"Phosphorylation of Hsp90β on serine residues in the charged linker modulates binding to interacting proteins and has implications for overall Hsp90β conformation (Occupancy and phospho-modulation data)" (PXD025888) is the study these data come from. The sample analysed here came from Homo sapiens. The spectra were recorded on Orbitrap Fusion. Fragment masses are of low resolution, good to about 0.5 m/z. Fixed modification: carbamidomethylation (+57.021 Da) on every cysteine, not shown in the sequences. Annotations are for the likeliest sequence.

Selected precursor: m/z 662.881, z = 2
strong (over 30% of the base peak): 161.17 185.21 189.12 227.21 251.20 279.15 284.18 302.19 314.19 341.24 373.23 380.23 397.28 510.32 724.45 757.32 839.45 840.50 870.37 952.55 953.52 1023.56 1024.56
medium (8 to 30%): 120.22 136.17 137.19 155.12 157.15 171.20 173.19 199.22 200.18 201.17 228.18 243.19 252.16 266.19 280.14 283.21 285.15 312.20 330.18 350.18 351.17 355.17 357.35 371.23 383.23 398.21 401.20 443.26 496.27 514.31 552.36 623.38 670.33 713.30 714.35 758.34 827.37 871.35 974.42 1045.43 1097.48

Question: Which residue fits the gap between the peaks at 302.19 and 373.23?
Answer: They sit 71.04 apart, and that matches alanine (A) (residue mass 71.04).

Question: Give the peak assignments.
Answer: 284.18 = b_3-H2O, 397.28 = y_3, 839.45 = y_7, 1023.56 = y_9, 510.32 = y_4, 952.55 = y_8, 189.12 = b_2, 302.19 = b_3, 373.23 = b_4, 1024.56 = y_9 13C, 840.50 = y_7 13C, 724.45 = y_6, 380.23 = y_3-NH3, 953.52 = y_8 13C, 161.17 = a_2, 266.19 = y_2-NH3, 355.17 = b_4-H2O, 283.21 = y_2, 623.38 = y_5, 398.21 = y_3 13C, 155.12 = y_1

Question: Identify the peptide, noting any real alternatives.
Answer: TSIAIDTIINQK(+8.01)
Estimated probability: 99%

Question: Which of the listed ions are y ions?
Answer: y1, y2, y3, y4, y5, y6, y7, y8 and y9.

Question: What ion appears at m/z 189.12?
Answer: The ion b_2 gives the peak at m/z 189.12; it corresponds to the first 2 residues (TS), charge 1+.

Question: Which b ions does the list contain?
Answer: b2, b3 and b4.

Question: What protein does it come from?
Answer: ATP synthase F(1) complex subunit alpha, mitochondrial (ATP5F1A, P25705), residues 219 to 230.